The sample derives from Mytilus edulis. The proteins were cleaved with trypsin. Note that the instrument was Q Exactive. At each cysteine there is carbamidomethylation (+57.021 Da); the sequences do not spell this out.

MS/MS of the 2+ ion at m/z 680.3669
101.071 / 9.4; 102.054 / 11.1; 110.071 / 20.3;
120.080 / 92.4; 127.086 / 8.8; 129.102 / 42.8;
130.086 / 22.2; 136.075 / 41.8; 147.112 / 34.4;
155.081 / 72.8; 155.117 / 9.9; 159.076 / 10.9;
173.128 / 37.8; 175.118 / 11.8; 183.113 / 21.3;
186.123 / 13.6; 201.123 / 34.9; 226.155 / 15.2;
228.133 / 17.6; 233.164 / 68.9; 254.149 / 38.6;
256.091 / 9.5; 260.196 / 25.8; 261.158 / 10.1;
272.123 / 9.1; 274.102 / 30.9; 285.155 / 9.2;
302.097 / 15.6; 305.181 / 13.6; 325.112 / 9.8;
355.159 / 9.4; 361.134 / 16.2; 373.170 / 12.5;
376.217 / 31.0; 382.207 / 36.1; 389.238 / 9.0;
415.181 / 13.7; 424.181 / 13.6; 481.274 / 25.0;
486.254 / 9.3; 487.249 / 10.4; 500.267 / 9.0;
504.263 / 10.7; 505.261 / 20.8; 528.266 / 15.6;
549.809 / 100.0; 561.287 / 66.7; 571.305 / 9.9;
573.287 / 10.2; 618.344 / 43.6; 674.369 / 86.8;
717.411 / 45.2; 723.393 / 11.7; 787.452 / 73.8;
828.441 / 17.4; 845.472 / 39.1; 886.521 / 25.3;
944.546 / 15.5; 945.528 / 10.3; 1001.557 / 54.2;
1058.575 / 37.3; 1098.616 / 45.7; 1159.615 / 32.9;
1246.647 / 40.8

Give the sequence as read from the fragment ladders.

The 2+ precursor at m/z 680.3669 corresponds to a neutral mass of 1358.719 Da.

y series, read from the C-terminus, beginning at water plus a proton (19.018):
y1 147.112: +128.094 = K
y2 260.196: +113.084 = L/I
y3 389.238: +129.042 = E
y4 504.263: +115.025 = D
y5 561.287: +57.024 = G
y6 674.369: +113.082 = L/I
y7 787.452: +113.083 = L/I
y8 886.521: +99.069 = V
y9 1001.557: +115.036 = D
y10 1058.575: +57.018 = G
y11 1159.615: +101.040 = T
y12 1246.647: +87.032 = S
Last y -> MH+ (whole peptide): 113.08 = L/I

Reading the b ions from the N-terminus, with a proton (1.007) as the start:
b2 201.123: +200.116 = a gap that may be L/I + S, or T + V (this step gives no order)
b? 573.287: +372.164 = a mass that would fit W + W

Matched peptide: ISTGDVILGDELK. Calculated mass: 1358.729 Da. The mass differences alone cannot distinguish L from I.

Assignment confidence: 90%
Ion assignments: {"y1": 147.112, "y2": 260.196, "y3": 389.238, "y4": 504.263, "y5": 561.287, "y6": 674.369, "y7": 787.452, "y8": 886.521, "y9": 1001.557, "y10": 1058.575, "y11": 1159.615, "y12": 1246.647, "b2": 201.123, "b6": 573.287, "y1-H2O": 129.102, "y1-NH3": 130.086, "y4-H2O": 486.254, "y11-H2O²⁺": 571.305, "b2-H2O": 183.113, "a2": 173.128, "internal-TGD-H2O": 256.091, "internal-GDV": 272.123, "internal-TGD": 274.102, "internal-GDE": 302.097, "internal-STGD": 361.134, "internal-TGDV": 373.170, "internal-LGDE": 415.181, "imm. E": 102.054}
Likely interfering peptide: FIPGVQVLEAGTK [z=2] - b2 261.158, y3 305.181, y4 376.217, y5 505.261, y6 618.344, y7 717.411, y8 845.472, y11 1098.616